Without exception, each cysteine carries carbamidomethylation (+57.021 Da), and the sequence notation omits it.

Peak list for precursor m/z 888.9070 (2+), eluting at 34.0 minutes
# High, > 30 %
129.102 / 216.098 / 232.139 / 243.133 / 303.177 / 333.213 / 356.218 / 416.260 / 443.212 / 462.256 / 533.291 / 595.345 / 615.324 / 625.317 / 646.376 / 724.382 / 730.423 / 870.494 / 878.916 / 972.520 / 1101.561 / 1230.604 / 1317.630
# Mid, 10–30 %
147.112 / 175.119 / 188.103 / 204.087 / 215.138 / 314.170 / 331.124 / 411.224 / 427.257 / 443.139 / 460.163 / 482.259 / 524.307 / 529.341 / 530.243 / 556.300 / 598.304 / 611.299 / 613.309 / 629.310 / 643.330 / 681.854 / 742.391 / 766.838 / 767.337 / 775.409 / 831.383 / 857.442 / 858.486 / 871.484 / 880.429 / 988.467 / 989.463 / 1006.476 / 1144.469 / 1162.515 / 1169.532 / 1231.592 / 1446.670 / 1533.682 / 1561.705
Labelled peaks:
y3	303.177
y12	1317.630
y9	972.520
y2	232.139
y10	1101.561
y7	730.423
y4	416.260
b2	216.098
y11	1230.604
y8	858.486
b4	460.163
y1	175.119
y13	1446.670
a2	188.103
y14	1561.705
y5	529.341
b3	331.124
b4-NH3	443.139
Proposed sequence: NTDESEENQSNLIAGR
Match probability: 0.99
Modified residues: none
Precursor error: +4.1 ppm
Bond coverage: 13 of 15
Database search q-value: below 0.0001
Precursor neutral mass: 1775.799 Da

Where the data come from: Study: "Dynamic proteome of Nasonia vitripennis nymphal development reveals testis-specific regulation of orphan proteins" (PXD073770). Organism of origin: Nasonia vitripennis. The sample was digested using trypsin. MS/MS acquired on Q Exactive HF.